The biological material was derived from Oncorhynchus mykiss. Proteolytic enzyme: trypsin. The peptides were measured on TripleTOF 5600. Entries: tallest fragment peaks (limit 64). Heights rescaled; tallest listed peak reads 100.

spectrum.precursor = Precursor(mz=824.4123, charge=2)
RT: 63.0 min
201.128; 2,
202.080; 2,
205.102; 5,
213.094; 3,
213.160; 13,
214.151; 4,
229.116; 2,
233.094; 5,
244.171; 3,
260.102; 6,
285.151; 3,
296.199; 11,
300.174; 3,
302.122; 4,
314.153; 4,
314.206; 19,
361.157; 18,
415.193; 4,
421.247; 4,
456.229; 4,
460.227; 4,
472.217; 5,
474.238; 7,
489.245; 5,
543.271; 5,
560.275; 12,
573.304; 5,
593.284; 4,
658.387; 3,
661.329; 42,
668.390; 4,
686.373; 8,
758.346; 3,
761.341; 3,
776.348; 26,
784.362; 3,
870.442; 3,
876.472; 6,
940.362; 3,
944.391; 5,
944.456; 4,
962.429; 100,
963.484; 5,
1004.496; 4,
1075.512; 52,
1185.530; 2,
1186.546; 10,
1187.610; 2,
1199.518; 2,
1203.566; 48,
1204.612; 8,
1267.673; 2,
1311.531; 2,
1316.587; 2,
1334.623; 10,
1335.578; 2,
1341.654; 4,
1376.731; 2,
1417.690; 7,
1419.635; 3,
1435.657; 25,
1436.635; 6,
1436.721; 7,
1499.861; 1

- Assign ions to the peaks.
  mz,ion
489.25,y4
560.28,y5 +A
661.33,y6 +T
776.35,y7 +D
962.43,y8 +W
1075.51,y9 +I
1203.57,y10 +Q
1334.62,y11 +M
1435.66,y12 +T
213.16,b2 +LV
314.21,b3 +T
573.30,b5 +MQ
415.19,y3-NH3
472.22,y4-NH3
758.35,y7-H2O
1186.55,y10-NH3
593.28,y10-H2O++
1316.59,y11-H2O
296.20,b3-H2O
205.10,internal-TM-CO
233.09,internal-TM
474.24,internal-TMQI

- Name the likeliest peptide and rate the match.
  LVTMQIWDTAGQER
Match confidence: confident

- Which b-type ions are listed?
  b2, b3 and b5.

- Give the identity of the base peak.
  The peak at m/z 962.429 is y8: the last 8 residues (WDTAGQER), charge 1+.

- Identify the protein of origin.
  RAB7A, member RAS onco family (A0A8C7U4K3), residues 109 to 122 (other genes whose proteins hold it: 16).